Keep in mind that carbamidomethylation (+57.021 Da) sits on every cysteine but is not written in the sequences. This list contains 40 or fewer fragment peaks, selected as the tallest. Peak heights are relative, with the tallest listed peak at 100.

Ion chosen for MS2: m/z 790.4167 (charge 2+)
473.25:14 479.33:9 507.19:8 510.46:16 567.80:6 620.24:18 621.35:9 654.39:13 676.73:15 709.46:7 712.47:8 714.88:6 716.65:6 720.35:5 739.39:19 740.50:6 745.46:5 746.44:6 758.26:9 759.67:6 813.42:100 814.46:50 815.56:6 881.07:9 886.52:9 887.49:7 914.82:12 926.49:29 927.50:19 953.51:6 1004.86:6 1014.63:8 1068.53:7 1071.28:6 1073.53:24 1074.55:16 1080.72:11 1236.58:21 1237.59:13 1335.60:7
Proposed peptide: FPVYFLPQDGVAAR
Confidence in the match: 99%
Mods: none; Formula: C76H110N18O19; Calculated mass: 1578.8195 Da; Share of listed intensity explained: 61%; Bond coverage: 6 of 13; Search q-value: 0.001
Peak labels: 813.42 y8, 814.46 y8 13C, 926.49 y9, 1073.53 y10, 1236.58 y11, 927.50 y9 13C, 739.39 a6, 1074.55 y10 13C, 473.25 y5, 1237.59 y11 13C, 654.39 b5, 479.33 a4, 507.19 b4, 1335.60 y12

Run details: Taxonomy: Trypanosoma cruzi Dm28c. The sample: strain: Dm28c; treatment: pull-down bait TcSub2. The digest was prepared with trypsin. The data come from LTQ Orbitrap XL ETD. Fragments were measured at unit resolution, so match them within 0.5 m/z.